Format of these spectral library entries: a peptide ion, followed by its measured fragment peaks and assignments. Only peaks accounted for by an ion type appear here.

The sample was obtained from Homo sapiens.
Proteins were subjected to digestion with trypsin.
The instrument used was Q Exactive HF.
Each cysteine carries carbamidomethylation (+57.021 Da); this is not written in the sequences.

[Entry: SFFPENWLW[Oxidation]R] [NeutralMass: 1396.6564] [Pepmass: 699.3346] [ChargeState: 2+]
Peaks
1163.563 [14] [y8]; 1016.494 [100] [y7]; 999.478 [5] [y7-NH3]; 998.481 [5] [y7-H2O]; 919.442 [20] [y6]
902.419 [2] [y6-NH3]; 901.426 [1] [y6-H2O]; 790.398 [24] [y5]; 676.358 [7] [y4]; 640.305 [1] [PENWL internal]
582.284 [5] [y8^2+]; 527.225 [2] [PENW internal]; 508.751 [19] [y7^2+]; 500.239 [4] [y7-NH3^2+]; 499.746 [3] [y7-H2O^2+]
490.278 [5] [y3]; 382.173 [2] [b3]; 377.194 [6] [y2]; 359.182 [11] [y2-H2O]; 341.143 [7] [PEN internal]
245.128 [4] [FP internal]; 235.107 [51] [b2]; 227.102 [10] [PE internal]; 217.133 [3] [FP-CO internal]; 207.113 [71] [a2]
199.108 [8] [PE-CO internal]; 175.119 [9] [y1]; 159.092 [3] [immonium W]; 158.093 [1] [y1-NH3]; 120.081 [66] [immonium F]
102.055 [1] [immonium E]
Confidence in the match: probable